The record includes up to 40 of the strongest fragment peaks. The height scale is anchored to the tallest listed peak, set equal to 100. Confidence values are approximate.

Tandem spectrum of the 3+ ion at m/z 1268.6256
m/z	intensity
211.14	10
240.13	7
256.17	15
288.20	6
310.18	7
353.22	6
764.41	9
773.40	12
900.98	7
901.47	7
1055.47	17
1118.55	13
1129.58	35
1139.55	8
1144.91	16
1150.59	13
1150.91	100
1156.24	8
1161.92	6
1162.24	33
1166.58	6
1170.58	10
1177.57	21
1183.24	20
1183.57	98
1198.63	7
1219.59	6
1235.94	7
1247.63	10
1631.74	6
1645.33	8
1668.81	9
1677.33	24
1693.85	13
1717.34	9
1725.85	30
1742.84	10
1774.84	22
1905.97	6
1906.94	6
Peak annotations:
288.20: y2+ +HK(+4)
1905.97: y19+
1166.58: y22++ +PR(+6)S(ph)
1247.63: y23++ +R(+6)
1774.84: y32++
1183.57: y32+++
256.17: b3+ +AAI
353.22: b4+ +P
1198.63: y23-H3PO4++
1668.81: y30-H2O++
1677.33: y31-H3PO4++
1717.34: y31-H2O++
1725.85: y32-H3PO4++
900.98: b16-H3PO4++
Potential peptides:
1) AAIPPPVYEEQDR(+6)PR(+6)S(ph)PTGPSNSFLANM(ox)GGTVAHK(+4) (confidence 45%)
2) other (confidence 55%)
Neutral mass: 3802.855 Da

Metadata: Taxonomy: Homo sapiens. Experimental condition: strain: Jurkat (CD22BBz CAR clone) co-incubated with NALM6; material: cells; time: 15 min co-incubation; extract: phosphopeptides (TiO2 and Fe-NTA enrichment); fraction: high pH fraction 11. Protease used: trypsin. Instrument: Q Exactive HF-X; fragmentation: HCD.